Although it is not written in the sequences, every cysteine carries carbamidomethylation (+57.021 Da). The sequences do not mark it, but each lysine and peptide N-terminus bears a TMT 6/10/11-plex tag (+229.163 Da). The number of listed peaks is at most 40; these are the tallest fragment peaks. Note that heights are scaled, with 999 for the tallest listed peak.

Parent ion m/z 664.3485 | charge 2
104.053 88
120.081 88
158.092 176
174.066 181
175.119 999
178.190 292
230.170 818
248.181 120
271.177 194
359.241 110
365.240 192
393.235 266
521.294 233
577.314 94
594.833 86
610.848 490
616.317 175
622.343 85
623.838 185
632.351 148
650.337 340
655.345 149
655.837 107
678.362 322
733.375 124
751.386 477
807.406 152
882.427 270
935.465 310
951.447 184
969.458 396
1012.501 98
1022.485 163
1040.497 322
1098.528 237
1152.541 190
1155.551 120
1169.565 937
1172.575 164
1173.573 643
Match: YQETMSAIR
Probability correct: 99%
Precursor mass error: +1.5 ppm
Explained intensity: 62%
Observed mass: 1326.682 Da
Order not fixed by the main ion series: none
Fragment annotation: y1 at 175.119; cleaved tag at 230.170; b4 at 751.386; b6 at 969.458; b3 at 650.337; y6 at 678.362; b7 at 1040.497; y8 at 935.465; b5 at 882.427; b1 at 393.235; b2 at 521.294; y2-NH3 at 271.177; a1 at 365.240; b6-H2O at 951.447; y1-NH3 at 158.092; b7-H2O at 1022.485; y7 at 807.406; p-H2O^2 at 655.345; b4-H2O at 733.375; y3 at 359.241; p-NH3^2 at 655.837; a7 at 1012.501; y5 at 577.314; imm M at 104.053; a3 at 622.343

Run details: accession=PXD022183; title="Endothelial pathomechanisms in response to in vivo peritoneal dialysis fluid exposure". The sample was taken from Homo sapiens. The study examines how exposure to conventional glucose-based peritoneal dialysis fluid changes the proteome of peritoneal vascular endothelium. Omental arterioles were micro-dissected from biopsies of children on peritoneal dialysis and of age-matched controls with normal renal function, then compared by TMT multiplexed proteomics; a parallel in vitro endothelial cell model tested dialysis fluid with and without alanyl-glutamine. Proteins were cut into peptides with trypsin. MS2 spectra: HCD, acquired on Q Exactive.